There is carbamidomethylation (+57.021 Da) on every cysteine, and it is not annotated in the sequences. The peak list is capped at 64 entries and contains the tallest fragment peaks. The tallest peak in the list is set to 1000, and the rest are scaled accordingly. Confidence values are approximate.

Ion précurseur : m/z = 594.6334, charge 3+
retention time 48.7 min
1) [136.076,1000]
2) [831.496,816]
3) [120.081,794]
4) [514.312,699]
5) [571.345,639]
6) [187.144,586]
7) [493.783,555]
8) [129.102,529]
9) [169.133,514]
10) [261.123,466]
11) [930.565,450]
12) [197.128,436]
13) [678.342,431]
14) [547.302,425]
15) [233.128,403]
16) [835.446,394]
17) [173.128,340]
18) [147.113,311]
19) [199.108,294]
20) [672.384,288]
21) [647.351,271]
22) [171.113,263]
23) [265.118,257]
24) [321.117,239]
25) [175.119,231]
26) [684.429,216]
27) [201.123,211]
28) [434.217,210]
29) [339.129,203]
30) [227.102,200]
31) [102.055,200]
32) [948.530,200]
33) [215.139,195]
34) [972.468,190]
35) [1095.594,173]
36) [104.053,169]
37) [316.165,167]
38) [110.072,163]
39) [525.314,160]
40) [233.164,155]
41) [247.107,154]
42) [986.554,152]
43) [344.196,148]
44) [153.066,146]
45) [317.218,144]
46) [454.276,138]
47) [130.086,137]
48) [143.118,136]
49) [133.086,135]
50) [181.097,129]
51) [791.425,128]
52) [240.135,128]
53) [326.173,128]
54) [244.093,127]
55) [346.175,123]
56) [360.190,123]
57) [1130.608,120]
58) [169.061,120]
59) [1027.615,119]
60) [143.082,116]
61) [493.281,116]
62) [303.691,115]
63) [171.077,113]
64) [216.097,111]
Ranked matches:
* EGSTNPTFLYFAHGLK (confident, 99%)
Monoisotopic mass: 1780.8784 Da | Mass error: -0.0 ppm | Intensity explained: 29% | Backbone bonds with an ion: 9 of 15 | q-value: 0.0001 | Measured neutral mass: 1780.878 Da
Peak labels: immonium Y at 136.076; immonium F at 120.081; y1-H2O+ at 129.102; y7+ at 835.446; y1+ at 147.113; y6+ at 672.384; y11++ at 647.351; a1+ at 102.055; y8+ at 948.530; y9+ at 1095.594; immonium H at 110.072; y5+ at 525.314; y3+ at 317.218; y4+ at 454.276; y1-NH3+ at 130.086; internal PTF at 346.175; b2-H2O+ at 169.061

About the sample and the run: In terms of species, the sample is from Arabidopsis thaliana. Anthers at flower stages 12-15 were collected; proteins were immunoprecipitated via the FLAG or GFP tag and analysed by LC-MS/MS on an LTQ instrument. enzyme=trypsin. Acquired on LTQ with HCD.